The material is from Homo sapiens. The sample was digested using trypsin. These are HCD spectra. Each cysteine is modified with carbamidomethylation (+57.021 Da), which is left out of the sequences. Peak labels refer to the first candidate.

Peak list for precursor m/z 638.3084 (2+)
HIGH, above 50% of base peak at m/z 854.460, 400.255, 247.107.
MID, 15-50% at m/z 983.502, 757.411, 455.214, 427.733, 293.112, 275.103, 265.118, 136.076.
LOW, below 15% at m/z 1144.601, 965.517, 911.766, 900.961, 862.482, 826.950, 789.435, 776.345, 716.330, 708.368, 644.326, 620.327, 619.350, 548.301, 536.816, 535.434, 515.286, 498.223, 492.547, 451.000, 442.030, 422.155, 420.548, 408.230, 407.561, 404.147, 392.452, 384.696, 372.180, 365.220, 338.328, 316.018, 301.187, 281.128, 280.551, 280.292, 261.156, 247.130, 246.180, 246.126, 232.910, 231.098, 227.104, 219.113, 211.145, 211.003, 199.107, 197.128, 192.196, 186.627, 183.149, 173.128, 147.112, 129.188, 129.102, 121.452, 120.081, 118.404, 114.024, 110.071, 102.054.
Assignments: y8 (854.460); y4 (400.255); a2 (265.118); b2-H2O (275.103); y9 (983.502); immonium Y (136.076); y8++ (427.733); b2 (293.112); y7 (757.411); internal-PLED (455.214); y6 (644.326); a1 (102.054); y5 (515.286); y1-H2O (129.102); internal-PL (211.145); y1 (147.112); internal-PL-CO (183.149); b3-H2O (404.147); internal-EP-CO (199.107); y2 (246.180); b3 (422.155); internal-EP (227.104)
Sequence: (ac)-SYEPLEDPGVK, probability 99%
Theoretical neutral mass: 1274.6030 Da | Precursor error: -0.6 ppm | Explained intensity: 65% | Protein: Transaldolase (TALDO1, P37837) | Species: Homo sapiens